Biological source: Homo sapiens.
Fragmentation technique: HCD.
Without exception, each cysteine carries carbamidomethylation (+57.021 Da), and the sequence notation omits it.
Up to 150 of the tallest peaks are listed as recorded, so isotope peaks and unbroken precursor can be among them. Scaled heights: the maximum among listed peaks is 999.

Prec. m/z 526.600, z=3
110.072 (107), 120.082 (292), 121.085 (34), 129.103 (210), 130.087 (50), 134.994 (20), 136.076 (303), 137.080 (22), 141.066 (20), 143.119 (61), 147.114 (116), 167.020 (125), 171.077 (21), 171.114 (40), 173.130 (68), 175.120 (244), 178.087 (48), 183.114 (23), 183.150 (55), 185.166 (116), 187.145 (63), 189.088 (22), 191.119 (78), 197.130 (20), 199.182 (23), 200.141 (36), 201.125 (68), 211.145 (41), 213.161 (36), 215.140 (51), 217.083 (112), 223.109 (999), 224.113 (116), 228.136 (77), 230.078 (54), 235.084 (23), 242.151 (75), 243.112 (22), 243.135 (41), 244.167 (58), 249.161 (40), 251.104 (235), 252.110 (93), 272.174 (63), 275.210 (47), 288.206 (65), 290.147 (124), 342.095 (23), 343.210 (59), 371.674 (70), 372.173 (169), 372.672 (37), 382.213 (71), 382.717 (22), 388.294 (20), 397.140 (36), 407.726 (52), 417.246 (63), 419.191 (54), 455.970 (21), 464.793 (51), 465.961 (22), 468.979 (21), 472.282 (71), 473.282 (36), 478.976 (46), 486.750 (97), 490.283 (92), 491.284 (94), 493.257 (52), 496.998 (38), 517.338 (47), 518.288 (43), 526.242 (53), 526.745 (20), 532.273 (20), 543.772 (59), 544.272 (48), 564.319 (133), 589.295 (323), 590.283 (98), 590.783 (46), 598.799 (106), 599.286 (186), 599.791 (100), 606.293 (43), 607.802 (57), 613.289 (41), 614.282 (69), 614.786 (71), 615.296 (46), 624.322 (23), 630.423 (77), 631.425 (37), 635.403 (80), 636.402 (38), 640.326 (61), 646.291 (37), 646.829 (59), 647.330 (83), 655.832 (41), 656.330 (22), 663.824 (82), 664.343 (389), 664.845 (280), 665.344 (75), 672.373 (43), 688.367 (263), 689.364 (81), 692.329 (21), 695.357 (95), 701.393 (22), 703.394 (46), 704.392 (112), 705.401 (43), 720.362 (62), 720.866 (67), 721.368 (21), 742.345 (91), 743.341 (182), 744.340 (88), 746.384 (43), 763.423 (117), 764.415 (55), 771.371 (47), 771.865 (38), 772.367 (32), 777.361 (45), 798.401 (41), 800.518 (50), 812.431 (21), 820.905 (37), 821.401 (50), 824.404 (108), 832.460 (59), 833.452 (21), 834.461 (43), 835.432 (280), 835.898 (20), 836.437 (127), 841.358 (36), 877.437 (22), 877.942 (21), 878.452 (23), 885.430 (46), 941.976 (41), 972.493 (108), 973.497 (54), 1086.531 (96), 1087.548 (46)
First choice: SYLQNHFVGLEDR (firm, 99%)
PTMs: none
Molecular formula: C70H104N20O22
Theoretical neutral mass: 1576.7634 Da
Share of listed intensity explained: 53%
From protein: Terminal nucleotidyltransferase 5A (TENT5A, Q96IP4)
Protein positions: 338-350
Protein's organism: Homo sapiens
Order taken from the database: S1-Y2
Peaks accounted for:
  175.120 y1+
  290.147 y2+
  419.191 y3+
  532.273 y4+
  589.295 y5+
  688.367 y6+
  835.432 y7+
  972.493 y8+
  486.750 y8++
  1086.531 y9+
  543.772 y9++
  607.802 y10++
  664.343 y11++
  251.104 b2+
  606.293 b5+
  743.341 b6+
  372.173 b6++
  598.799 y10-H2O++
  599.286 y10-NH3++
  655.832 y11-NH3++
  223.109 a2+
  143.119 internal-GL-CO
  171.114 internal-GL
  215.140 internal-LE-CO
  224.113 internal-NH-CO
  242.151 internal-LQ
  243.112 internal-QN
  243.135 internal-LE
  252.110 internal-NH
  493.257 internal-LQNH
  110.072 imm(H)
  120.082 imm(F)
  136.076 imm(Y)
  121.085 imm(F) isotope
  137.080 imm(Y) isotope
  372.672 b6++ isotope
  544.272 y9++ isotope
  599.791 y10-NH3++ isotope
  656.330 y11-NH3++ isotope
  664.845 y11++ isotope
  665.344 y11++ 2nd isotope
  689.364 y6+ isotope
  744.340 b6+ isotope
  836.437 y7+ isotope
  973.497 y8+ isotope